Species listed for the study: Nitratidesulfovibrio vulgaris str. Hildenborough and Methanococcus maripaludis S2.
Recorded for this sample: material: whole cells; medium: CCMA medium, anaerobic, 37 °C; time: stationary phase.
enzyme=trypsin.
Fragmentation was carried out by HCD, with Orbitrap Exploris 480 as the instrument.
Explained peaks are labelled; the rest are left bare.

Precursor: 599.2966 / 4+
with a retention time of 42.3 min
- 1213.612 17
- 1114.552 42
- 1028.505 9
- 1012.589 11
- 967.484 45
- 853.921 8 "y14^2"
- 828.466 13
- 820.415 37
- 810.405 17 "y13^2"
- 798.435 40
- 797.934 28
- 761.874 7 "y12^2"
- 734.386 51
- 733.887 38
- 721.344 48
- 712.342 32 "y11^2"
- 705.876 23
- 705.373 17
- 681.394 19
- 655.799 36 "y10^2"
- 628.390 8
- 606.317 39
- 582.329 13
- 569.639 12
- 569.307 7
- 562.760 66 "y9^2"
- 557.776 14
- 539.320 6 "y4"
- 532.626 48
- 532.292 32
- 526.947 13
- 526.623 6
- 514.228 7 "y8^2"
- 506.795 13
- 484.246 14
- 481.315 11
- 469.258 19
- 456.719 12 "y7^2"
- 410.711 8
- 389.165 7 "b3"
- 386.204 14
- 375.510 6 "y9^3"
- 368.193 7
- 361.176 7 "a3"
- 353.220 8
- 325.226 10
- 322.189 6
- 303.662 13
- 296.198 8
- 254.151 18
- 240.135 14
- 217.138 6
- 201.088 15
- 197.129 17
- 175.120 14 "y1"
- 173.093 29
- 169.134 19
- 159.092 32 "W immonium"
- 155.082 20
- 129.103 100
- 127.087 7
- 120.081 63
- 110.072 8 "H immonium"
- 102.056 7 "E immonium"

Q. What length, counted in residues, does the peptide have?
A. Peptide length = 19 residues.

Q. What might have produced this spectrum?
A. MAWWLSPVIWPDEEDAHRR
Probability: 99%
Probable co-eluting peptide: AEKGPVVFFVDHFFR/3 at m/z 598.99, with 201.09: b2, 322.19: y2, 386.20: b4, 469.26: y3, 582.33: b6, 606.32: y4, 681.39: b7, 721.34: y5, 820.42: y6, 828.47: b8, 967.48: y7, 1114.55: y8, 1213.61: y9